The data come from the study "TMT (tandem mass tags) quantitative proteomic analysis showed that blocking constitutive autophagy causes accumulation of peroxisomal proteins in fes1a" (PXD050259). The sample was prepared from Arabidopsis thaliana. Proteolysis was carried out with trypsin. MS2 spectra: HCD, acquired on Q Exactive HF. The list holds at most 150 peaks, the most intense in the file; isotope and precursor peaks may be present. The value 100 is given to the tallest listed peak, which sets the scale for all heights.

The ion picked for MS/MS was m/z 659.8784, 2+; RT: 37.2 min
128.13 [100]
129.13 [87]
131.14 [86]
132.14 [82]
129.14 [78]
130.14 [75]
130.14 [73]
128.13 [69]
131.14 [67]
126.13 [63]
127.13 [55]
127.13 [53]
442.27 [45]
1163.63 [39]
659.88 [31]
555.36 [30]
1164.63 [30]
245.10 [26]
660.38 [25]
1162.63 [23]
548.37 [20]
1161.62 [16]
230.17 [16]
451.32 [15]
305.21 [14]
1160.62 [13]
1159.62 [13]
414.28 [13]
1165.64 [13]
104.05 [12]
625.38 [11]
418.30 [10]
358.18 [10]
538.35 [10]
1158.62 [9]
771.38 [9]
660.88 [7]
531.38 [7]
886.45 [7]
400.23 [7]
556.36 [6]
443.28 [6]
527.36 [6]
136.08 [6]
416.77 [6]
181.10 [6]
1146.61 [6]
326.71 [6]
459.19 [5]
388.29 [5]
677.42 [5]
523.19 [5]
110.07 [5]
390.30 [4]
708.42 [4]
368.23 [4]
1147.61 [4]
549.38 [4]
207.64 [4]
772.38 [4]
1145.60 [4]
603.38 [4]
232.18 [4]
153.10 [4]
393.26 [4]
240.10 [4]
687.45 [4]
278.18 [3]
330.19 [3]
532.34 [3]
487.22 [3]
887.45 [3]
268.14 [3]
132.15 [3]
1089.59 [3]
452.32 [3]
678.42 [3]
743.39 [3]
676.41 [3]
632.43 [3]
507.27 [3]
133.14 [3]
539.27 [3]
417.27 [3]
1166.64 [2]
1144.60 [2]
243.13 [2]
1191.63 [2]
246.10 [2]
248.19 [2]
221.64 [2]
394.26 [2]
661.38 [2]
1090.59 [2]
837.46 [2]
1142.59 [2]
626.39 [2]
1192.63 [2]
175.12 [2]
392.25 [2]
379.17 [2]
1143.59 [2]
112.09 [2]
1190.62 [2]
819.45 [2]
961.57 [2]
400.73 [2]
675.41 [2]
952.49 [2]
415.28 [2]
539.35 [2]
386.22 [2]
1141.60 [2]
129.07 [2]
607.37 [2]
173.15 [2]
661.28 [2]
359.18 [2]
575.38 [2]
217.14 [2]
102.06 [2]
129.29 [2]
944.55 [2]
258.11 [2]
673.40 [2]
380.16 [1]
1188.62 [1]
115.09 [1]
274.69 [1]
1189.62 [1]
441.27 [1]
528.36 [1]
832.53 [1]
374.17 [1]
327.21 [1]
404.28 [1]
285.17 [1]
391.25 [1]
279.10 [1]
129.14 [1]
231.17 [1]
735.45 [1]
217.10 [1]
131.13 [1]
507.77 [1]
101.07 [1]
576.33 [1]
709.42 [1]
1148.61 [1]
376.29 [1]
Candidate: [Acetyl]-AMIEQRPK[TMTpro], probability 99%
Mods: acetylation on the N-terminus and a TMTpro tag on K8
Error: +1.7 ppm
Intensity explained: 67%
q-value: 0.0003
Species: Arabidopsis thaliana
Precursor neutral mass: 1317.742 Da
What each peak is: Q immonium = 101.07, E immonium = 102.06, M immonium = 104.05, R-NH3 immonium = 112.09, reporter = 126.13, reporter = 127.13, reporter = 127.13, reporter = 128.13, reporter = 128.13, reporter = 129.13, reporter = 129.14, reporter = 129.14, reporter = 130.14, reporter = 130.14, reporter = 131.13, reporter = 131.14, reporter = 131.14, reporter = 132.14, reporter = 132.15, reporter = 133.14, a2 = 217.10, b2 = 245.10, b2 isotope = 246.10, tag ion = 305.21, a3 = 330.19, b3 = 358.18, b3 isotope = 359.18, y4^2+ = 416.77, y4^2+ isotope = 417.27, y1 = 451.32, y1 isotope = 452.32, b4 = 487.22, y2 = 548.37, y2 isotope = 549.38, prec^2+ = 659.88, prec^2+ isotope = 660.38, prec^2+ 2nd isotope = 660.88, prec^2+ 3rd isotope = 661.38, y3-NH3 = 687.45, a6 = 743.39, b6 = 771.38, b6 isotope = 772.38, y4 = 832.53, y5-NH3 = 944.55, y5 = 961.57